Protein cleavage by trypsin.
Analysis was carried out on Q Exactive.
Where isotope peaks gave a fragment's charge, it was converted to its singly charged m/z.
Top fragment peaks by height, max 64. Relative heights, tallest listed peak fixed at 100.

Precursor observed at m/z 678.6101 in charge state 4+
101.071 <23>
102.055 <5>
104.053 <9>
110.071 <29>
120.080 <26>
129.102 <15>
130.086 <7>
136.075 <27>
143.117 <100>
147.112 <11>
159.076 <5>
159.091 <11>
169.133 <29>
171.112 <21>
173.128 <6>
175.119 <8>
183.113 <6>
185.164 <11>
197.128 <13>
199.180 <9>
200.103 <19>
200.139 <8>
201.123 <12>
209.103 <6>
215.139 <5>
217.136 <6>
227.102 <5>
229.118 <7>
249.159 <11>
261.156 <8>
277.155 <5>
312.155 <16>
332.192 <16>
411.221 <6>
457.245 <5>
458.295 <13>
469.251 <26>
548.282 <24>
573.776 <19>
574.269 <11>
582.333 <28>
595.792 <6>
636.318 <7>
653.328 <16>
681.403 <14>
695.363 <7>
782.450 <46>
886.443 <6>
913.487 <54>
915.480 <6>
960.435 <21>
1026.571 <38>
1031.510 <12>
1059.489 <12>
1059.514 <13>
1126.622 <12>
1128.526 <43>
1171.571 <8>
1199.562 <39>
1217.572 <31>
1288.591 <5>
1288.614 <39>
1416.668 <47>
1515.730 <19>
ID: GIPVDVHPEEGVSAAQVIMTVLHAGGK
Match probability: 0.90
Theoretical neutral mass: 2710.4112 Da; Mass error: +0.0 ppm; Matched intensity: 44%; Precursor neutral mass: 2710.411 Da; Order not fixed by the main ion series: G1-I2, P3-V17
Peak annotations: 147.11: y1, 261.16: y3, 332.19: y4, 469.25: y5, 582.33: y6, 681.40: y7, 782.45: y8, 913.49: y9, 457.25: y9²⁺, 1026.57: y10, 171.11: b2, 129.10: y1-H2O, 130.09: y1-NH3, 143.12: a2, 312.16: internal PVD, 411.22: internal PVDV, 548.28: internal PVDVH, 101.07: imm Q, 102.06: imm E, 104.05: imm M, 110.07: imm H